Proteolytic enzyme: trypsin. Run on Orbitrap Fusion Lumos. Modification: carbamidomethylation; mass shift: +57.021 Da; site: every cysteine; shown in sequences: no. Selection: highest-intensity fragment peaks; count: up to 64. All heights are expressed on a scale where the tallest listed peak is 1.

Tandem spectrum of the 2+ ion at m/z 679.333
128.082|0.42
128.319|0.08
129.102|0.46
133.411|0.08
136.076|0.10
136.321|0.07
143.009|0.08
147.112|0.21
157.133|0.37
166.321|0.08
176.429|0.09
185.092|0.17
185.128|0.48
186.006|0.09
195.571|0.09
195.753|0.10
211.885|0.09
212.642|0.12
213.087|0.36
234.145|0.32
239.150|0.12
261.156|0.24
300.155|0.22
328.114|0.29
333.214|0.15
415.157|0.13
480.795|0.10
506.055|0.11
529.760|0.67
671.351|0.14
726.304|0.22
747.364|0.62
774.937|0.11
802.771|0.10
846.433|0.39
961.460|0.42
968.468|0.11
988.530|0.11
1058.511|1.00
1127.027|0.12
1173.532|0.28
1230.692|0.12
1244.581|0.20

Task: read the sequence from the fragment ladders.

Precursor (2+) at m/z 679.333: neutral mass 1356.651 Da.

y series (read from the C-terminus; start 19.018, water plus a proton):
y1 147.112: +128.094 = K
y2 234.145: +87.033 = S
y3 333.214: +99.069 = V
y? 747.364: +414.150 = a gap of unknown composition
y? 846.433: +99.069 = V
y? 961.460: +115.027 = D
y? 1058.511: +97.051 = P
y? 1173.532: +115.021 = D
y? 1244.581: +71.049 = A
Last y ion to MH+: 113.08 = L/I

b ions read from the N-terminal end; the starting point is a proton (1.007):
b2 185.128: +184.121 = a gap that may be A + L/I (this step gives no order)
b3 300.155: +115.027 = D

Sequence with mass gaps: LADPDV[414.150 Da]VSK. L is written for L/I.

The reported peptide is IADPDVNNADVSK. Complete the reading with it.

414.150 Da is NNAD, whose residues add up to 414.150.
The whole peptide comes to 1356.652 Da, against 1356.651 measured.

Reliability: 0.99
Annotation: 147.112 [y1 +K]; 234.145 [y2 +S]; 333.214 [y3 +V]; 747.364 [y7]; 846.433 [y8 +V]; 961.460 [y9 +D]; 1058.511 [y10 +P]; 529.760 [y10++]; 1173.532 [y11 +D]; 1244.581 [y12 +A]; 185.128 [b2 +IA]; 300.155 [b3 +D]; 129.102 [y1-H2O]; 157.133 [a2]; 185.092 [int DP-CO]; 213.087 [int DP]; 328.114 [int DPD]; 415.157 [int NNAD]